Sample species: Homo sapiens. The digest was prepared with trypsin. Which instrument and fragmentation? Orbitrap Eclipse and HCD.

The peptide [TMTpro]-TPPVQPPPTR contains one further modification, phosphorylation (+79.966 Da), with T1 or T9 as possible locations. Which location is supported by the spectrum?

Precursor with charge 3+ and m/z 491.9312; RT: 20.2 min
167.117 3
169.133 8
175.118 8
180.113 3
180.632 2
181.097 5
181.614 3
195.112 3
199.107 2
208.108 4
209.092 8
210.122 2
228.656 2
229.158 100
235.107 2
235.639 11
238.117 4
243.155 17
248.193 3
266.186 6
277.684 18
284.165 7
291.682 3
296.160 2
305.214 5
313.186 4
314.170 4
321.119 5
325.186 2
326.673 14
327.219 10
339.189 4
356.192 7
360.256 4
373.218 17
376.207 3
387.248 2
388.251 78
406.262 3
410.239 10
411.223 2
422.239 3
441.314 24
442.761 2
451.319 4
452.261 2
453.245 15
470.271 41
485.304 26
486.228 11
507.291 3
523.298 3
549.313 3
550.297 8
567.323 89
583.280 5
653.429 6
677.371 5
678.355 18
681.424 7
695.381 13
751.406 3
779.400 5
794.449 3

The answer is T1, corresponding to [TMTpro]-T[Phospho]PPVQPPPTR. y3 at 373.218, y4 at 470.271 and y5 at 567.323 can be explained by T1 but not by T9.

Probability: 99%
Fragment annotation: 175.118 = y1 +R | 373.218 = y3 +PT | 470.271 = y4 +P | 235.639 = y4^2 | 567.323 = y5 +P | 284.165 = y5^2 | 695.381 = y6 +Q | 794.449 = y7 +V | 486.228 = b1 +[TMTpro]-T[Phospho] | 583.280 = b2 +P | 779.400 = b4 +PV | 356.192 = y3-NH3 | 452.261 = y4-H2O | 453.245 = y4-NH3 | 549.313 = y5-H2O | 550.297 = y5-NH3 | 677.371 = y6-H2O | 678.355 = y6-NH3 | 339.189 = y6-H2O^2 | 485.304 = b2-H3PO4 | 681.424 = b4-H3PO4 | 751.406 = a4 | 167.117 = int. PP-CO | 181.097 = int. PT-H2O | 195.112 = int. PP | 199.107 = int. PT | 296.160 = int. PPT | 325.186 = int. PVQ | 422.239 = int. PPVQ | 305.214 = whole tag